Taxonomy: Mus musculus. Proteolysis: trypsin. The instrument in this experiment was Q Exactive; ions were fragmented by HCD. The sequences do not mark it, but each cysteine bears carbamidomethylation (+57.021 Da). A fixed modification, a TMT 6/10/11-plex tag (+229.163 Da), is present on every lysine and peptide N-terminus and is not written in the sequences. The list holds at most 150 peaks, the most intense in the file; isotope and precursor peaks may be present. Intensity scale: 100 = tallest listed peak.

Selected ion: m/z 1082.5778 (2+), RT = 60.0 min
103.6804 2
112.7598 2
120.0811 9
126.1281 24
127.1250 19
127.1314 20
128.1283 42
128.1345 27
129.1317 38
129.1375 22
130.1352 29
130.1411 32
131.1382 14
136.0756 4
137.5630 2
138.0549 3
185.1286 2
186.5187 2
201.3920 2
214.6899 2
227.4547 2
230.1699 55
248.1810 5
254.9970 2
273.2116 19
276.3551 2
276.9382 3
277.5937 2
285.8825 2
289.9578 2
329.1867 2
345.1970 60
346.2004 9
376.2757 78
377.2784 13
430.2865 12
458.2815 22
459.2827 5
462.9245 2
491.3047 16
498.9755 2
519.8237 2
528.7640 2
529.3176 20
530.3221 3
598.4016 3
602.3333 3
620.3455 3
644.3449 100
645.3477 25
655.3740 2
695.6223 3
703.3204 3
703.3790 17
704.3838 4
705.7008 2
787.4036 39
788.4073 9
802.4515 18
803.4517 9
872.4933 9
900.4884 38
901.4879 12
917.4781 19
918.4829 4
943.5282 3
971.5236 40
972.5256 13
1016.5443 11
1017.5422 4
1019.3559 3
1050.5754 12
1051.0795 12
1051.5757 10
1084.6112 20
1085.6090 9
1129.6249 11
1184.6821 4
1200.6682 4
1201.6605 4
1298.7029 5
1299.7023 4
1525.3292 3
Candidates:
  DLADE(me)LALVDVM(ox)EDK	highly likely, 90%
PTMs: methylation on E5 and oxidation on M12
Formula: C88[13C]8H160N18[15N]2O33S
Calculated mass: 2163.1386 Da
Mass error: +1.1 ppm
Explained intensity: 91%
Backbone bonds with an ion: 12 of 14
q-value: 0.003
Species: Mus musculus
Precursor neutral mass: 2163.141 Da
Order not fixed by the main ion series: V9-D10, V11-M12
Matched peaks:
376.2757: y1
491.3047: y2
620.3455: y3
345.1970: b1
458.2815: b2
529.3176: b3
644.3449: b4
787.4036: b5
900.4884: b6
971.5236: b7
1084.6112: b8
1298.7029: b10
602.3333: y3-H2O
703.3790: y4-CH4SO
802.4515: y5-CH4SO
917.4781: y6-CH4SO
1016.5443: y7-CH4SO
1129.6249: y8-CH4SO
1200.6682: y9-CH4SO
430.2865: a2
872.4933: a6
943.5282: a7
1050.5754: parent-CH4SO²⁺
185.1286: int LA
230.1699: whole tag
126.1281: reporter
127.1250: reporter
127.1314: reporter
128.1283: reporter
128.1345: reporter
129.1317: reporter
129.1375: reporter
130.1352: reporter
130.1411: reporter
131.1382: reporter
346.2004: b1 M+1
377.2784: y1 M+1
459.2827: b2 M+1
530.3221: b3 M+1
645.3477: b4 M+1
704.3838: y4-CH4SO M+1
788.4073: b5 M+1
803.4517: y5-CH4SO M+1
901.4879: b6 M+1
918.4829: y6-CH4SO M+1
972.5256: b7 M+1
1017.5422: y7-CH4SO M+1
1051.0795: parent-CH4SO²⁺ M+1
1051.5757: parent-CH4SO²⁺ M+2
1085.6090: b8 M+1
1299.7023: b10 M+1